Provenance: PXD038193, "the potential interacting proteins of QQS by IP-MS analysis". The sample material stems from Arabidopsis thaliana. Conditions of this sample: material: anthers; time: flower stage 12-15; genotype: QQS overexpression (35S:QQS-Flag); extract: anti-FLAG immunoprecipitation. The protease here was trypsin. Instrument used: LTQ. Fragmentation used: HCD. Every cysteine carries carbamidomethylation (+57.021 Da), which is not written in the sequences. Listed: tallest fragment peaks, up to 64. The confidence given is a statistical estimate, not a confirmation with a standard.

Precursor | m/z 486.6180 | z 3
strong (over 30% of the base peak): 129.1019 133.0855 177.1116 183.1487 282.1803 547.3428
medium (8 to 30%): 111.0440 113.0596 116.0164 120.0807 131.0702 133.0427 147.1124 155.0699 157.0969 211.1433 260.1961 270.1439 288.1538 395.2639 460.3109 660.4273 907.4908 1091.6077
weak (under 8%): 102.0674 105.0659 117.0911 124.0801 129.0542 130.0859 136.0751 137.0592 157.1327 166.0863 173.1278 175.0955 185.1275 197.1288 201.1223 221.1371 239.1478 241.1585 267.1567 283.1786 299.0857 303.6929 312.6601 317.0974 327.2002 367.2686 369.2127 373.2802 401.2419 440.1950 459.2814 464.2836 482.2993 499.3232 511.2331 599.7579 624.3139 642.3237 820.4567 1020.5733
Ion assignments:
| m/z | ion |
|---|---|
| 129.1019 | a2+ |
| 130.0859 | y1-NH3+ |
| 133.0427 | imm. C(cam) |
| 147.1124 | y1+ |
| 157.0969 | b2+ |
| 260.1961 | y2+ |
| 270.1439 | LSS-H2O internal |
| 282.1803 | PIA internal |
| 288.1538 | LSS internal |
| 373.2802 | y3+ |
| 395.2639 | PIAI internal |
| 460.3109 | y4+ |
| 482.2993 | PIAIS internal |
| 547.3428 | y5+ |
| 642.3237 | PIAISC internal |
| 660.4273 | y6+ |
| 820.4567 | y7+ |
| 907.4908 | y8+ |
| 1020.5733 | y9+ |
| 1091.6077 | y10+ |
Possible sequences: {"GVPIAISCLSSLLK": "99%"}
Modified residues: only the fixed ones
Molecular formula: C65H116N16O19S
Calculated mass: 1456.8323 Da
Mass error: -0.1 ppm
Backbone bonds with an ion: 11 of 13
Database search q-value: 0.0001
Measured neutral mass: 1456.832 Da
Residues the ladder does not order: G1-V2, P3-I4